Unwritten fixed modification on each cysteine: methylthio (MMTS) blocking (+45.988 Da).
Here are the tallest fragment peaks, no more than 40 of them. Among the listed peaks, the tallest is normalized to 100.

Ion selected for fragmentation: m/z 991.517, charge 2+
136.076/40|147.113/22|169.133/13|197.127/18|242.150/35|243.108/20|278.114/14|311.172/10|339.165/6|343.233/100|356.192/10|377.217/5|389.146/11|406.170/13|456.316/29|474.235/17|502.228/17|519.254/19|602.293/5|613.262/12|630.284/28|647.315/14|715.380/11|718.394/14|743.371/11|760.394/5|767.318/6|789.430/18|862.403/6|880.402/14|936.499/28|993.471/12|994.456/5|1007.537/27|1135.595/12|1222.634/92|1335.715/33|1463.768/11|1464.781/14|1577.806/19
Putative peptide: AGLYNQISQAFACLLPVK - 99%
Theoretical neutral mass: 1981.0165 Da; Intensity explained: 85%; Bond coverage: 13 of 17; Precursor neutral mass: 1981.019 Da; Residues the ladder does not order: A1-L3, C13-L14, P16-V17
Fragment assignments:
  136.08 Imm-Y
  147.11 y1
  169.13 PV-CO internal
  197.13 PV internal
  242.15 b3
  243.11 NQ internal
  278.11 YN internal
  343.23 y3
  356.19 NQI internal
  406.17 YNQ internal
  456.32 y4
  502.23 b5-NH3
  519.25 b5
  630.28 b6-NH3
  647.32 b6
  718.39 y6
  743.37 b7-NH3
  760.39 b7
  789.43 y7
  936.50 y8
  1007.54 y9
  1135.60 y10
  1222.63 y11
  1335.72 y12
  1463.77 y13
  1464.78 y13 13C
  1577.81 y14

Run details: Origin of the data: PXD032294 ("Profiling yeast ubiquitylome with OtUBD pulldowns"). Species sampled: Saccharomyces cerevisiae. Experimental condition: material: whole cell lysate, affinity pulldown eluate; medium: YPD; time: mid-exponential phase. Protease for the digest: trypsin. Data acquired on Q Exactive.